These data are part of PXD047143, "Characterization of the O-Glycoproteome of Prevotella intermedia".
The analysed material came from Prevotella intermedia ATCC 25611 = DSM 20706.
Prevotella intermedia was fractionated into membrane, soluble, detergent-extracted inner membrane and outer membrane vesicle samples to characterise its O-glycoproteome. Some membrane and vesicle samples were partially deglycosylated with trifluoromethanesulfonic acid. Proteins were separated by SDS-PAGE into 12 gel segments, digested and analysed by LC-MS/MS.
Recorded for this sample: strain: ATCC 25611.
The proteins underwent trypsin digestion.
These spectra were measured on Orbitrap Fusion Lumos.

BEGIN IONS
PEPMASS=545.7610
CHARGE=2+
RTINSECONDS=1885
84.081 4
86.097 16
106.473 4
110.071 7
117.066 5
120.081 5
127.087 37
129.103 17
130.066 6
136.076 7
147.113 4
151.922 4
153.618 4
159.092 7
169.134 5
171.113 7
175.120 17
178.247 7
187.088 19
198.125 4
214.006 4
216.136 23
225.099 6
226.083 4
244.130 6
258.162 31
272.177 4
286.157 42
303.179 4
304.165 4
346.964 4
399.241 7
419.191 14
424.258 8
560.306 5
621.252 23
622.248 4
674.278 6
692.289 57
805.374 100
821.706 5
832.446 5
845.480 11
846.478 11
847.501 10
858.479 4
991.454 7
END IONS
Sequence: VWLASDEDR
Conf.: 0.99
Mods: none
Formula: C47H71N13O17
Calculated monoisotopic mass: 1089.5091 Da
Matched intensity: 55%
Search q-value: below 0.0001
Measured neutral mass: 1089.507 Da
Order not shown by the fragments: S5-D6, E7-D8
Peak identities: 86.097 = imm L/I, 159.092 = imm W, 175.120 = y1, 258.162 = a2, 286.157 = b2, 399.241 = b3, 419.191 = y3, 621.252 = y5, 674.278 = y6-18, 692.289 = y6, 805.374 = y7, 991.454 = y8